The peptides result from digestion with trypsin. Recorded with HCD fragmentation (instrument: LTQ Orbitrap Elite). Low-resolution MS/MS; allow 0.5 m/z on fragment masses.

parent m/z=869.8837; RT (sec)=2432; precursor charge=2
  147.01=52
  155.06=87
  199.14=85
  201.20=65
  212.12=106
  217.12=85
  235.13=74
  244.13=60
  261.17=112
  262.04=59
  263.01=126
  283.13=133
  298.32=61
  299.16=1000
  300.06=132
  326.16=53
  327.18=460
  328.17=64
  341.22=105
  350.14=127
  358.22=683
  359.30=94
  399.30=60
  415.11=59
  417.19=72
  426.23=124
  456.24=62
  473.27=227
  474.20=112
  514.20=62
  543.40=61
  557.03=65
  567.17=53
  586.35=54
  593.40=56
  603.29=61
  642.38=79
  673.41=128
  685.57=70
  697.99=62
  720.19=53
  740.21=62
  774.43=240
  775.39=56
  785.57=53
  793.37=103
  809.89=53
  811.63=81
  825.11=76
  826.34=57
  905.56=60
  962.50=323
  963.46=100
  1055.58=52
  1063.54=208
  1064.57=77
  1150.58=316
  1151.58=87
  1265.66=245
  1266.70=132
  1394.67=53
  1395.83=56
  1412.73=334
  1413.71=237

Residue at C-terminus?
That is lysine (K).

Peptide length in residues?
Residue count: 15.

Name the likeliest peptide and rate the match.
YYFDSTGMTSLDPNK
Match confidence: high, 99%

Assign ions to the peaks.
147.01 = y1; 244.13 = y2-NH3; 261.17 = y2; 299.16 = a2; 327.18 = b2; 341.22 = y3-NH3; 358.22 = y3; 359.30 = y3 M+1; 473.27 = y4; 474.20 = b3; 586.35 = y5; 673.41 = y6; 697.99 = y13-H2O++; 774.43 = y7; 775.39 = y7 M+1; 905.56 = y8; 962.50 = y9; 963.46 = y9 M+1; 1063.54 = y10; 1064.57 = y10 M+1; 1150.58 = y11; 1151.58 = y11 M+1; 1265.66 = y12; 1266.70 = y12 M+1; 1394.67 = y13-H2O; 1412.73 = y13; 1413.71 = y13 M+1

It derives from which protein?
Glucanase (cel9P, Q0PRM9, Ruminiclostridium cellulolyticum), residues 584 to 598.